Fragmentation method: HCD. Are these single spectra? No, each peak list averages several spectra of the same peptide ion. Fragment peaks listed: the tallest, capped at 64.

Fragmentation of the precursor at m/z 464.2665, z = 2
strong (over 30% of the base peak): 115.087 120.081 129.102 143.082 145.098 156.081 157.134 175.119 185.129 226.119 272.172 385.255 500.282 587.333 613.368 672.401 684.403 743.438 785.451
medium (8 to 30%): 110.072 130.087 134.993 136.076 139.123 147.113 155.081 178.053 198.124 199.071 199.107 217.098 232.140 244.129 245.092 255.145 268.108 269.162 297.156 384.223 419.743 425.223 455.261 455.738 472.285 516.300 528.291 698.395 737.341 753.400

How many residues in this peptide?
9 amino acid residues.

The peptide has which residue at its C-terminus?
R, arginine.

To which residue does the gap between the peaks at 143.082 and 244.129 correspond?
The step is 101.047; threonine (T) has residue mass 101.048 and matches it.

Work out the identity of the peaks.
{"y1+ +R": 175.119, "y2+ +P": 272.172, "y3+ +L": 385.255, "y4+ +D": 500.282, "y5+ +L": 613.368, "y6+ +A": 684.403, "y7+ +T": 785.451, "b2+ +AA": 143.082, "b3+ +T": 244.129, "y2-NH3+": 255.145, "y7-H2O++": 384.223, "y8-H2O++": 419.743, "b3-H2O+": 226.119, "b4-H2O+": 297.156, "a2+": 115.087, "precursor-H2O++": 455.261, "int(AL-CO)": 157.134, "int(AL)": 185.129}

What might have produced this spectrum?
AATALDLPR - secure, 99%

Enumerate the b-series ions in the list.
b2 and b3.

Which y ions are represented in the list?
y1, y2, y3, y4, y5, y6 and y7.